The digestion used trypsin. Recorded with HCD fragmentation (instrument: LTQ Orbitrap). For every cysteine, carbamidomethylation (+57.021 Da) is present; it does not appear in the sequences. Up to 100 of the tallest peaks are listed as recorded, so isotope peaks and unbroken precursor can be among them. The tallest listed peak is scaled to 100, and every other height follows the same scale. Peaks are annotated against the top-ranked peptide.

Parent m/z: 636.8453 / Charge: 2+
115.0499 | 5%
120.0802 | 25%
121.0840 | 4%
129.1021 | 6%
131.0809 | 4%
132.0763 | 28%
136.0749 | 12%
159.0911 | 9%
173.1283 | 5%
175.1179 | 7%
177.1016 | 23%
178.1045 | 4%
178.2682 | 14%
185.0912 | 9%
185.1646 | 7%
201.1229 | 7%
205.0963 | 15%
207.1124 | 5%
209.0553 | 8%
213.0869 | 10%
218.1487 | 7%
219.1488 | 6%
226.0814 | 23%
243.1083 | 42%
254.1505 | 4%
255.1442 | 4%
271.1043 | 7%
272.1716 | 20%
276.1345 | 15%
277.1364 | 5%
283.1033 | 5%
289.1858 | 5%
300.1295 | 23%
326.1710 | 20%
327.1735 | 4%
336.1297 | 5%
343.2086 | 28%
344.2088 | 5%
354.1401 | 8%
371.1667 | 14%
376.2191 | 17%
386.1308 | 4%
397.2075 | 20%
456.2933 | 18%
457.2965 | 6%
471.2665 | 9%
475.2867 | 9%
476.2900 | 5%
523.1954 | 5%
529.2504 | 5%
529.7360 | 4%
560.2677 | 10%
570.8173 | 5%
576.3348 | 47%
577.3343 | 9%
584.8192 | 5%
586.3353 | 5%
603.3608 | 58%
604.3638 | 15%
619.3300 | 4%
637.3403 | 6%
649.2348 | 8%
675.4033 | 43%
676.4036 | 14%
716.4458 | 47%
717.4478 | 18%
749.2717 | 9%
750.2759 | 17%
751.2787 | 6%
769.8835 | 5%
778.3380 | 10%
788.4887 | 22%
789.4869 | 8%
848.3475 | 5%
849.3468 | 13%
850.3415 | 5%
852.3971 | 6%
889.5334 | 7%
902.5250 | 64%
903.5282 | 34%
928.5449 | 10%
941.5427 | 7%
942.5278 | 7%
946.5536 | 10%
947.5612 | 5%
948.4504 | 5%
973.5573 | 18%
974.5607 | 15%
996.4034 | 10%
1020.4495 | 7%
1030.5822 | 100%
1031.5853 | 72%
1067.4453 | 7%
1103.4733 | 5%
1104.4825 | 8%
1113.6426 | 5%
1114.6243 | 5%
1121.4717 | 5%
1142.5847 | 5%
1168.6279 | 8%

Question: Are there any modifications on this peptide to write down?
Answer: No, there is none to report.

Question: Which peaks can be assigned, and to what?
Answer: 175.1179 y1 +R | 272.1716 y2 +P | 343.2086 y3 +A | 456.2933 y4 +I | 603.3608 y5 +F | 716.4458 y6 +L | 902.5250 y7 +W | 973.5573 y8 +A | 1030.5822 y9 +G | 243.1083 b2 +NQ | 300.1295 b3 +G | 371.1667 b4 +A | 255.1442 y2-NH3 | 586.3353 y5-NH3 | 226.0814 b2-NH3 | 283.1033 b3-NH3 | 354.1401 b4-NH3 | 120.0802 imm. F | 159.0911 imm. W | 121.0840 imm. F isotope | 344.2088 y3 isotope | 457.2965 y4 isotope | 604.3638 y5 isotope | 717.4478 y6 isotope | 903.5282 y7 isotope | 974.5607 y8 isotope | 1031.5853 y9 isotope

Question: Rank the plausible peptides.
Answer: NQGAWLFIAPR
Match confidence: very high

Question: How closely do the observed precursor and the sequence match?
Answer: -1.1 ppm, based on a calculated m/z of 636.8460.

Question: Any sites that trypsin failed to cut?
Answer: There are none.

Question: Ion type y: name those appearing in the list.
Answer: y1, y2, y3, y4, y5, y6, y7, y8 and y9.

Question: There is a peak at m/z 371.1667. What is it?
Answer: m/z: 371.1667 | Ion: b4 | Description: the first 4 residues (NQGA), charge 1+